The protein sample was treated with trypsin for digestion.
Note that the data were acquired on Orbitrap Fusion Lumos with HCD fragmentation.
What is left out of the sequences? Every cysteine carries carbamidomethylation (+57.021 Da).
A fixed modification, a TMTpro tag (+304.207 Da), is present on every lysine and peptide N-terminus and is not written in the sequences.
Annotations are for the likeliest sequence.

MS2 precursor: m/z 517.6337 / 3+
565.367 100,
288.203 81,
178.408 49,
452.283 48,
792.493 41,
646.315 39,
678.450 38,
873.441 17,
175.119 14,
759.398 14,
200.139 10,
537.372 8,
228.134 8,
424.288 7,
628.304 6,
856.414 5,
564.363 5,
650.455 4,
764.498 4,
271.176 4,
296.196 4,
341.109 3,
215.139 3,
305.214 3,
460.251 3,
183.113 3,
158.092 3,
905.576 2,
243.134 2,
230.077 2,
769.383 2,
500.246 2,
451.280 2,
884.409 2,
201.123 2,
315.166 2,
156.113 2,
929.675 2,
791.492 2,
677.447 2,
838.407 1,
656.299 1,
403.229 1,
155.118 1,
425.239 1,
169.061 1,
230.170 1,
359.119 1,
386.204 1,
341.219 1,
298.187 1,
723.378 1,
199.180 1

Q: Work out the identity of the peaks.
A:
- y1, 175.119
- y2, 288.203
- y3, 403.229
- y4, 460.251
- y6, 646.315
- y7, 759.398
- y8, 873.441
- b1, 452.283
- b2, 565.367
- b3, 678.450
- b4, 792.493
- b5, 905.576
- y1-NH3, 158.092
- y2-NH3, 271.176
- y3-NH3, 386.204
- y5-NH3, 500.246
- y6-H2O, 628.304
- y8-NH3, 856.414
- a1, 424.288
- a2, 537.372
- a3, 650.455
- a4, 764.498
- int(IN-CO), 200.139
- int(LE-CO), 215.139
- int(IN), 228.134
- int(GGD), 230.077
- int(LE), 243.134
- int(LIN), 341.219
- int(EGGD), 359.119
- tag ion, 305.214

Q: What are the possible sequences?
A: FLINLEGGDIR (almost certain)

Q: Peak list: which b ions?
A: b1, b2, b3, b4 and b5.

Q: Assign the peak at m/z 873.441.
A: What appears at m/z 873.441 is y8, namely the last 8 residues (NLEGGDIR), charge 1+.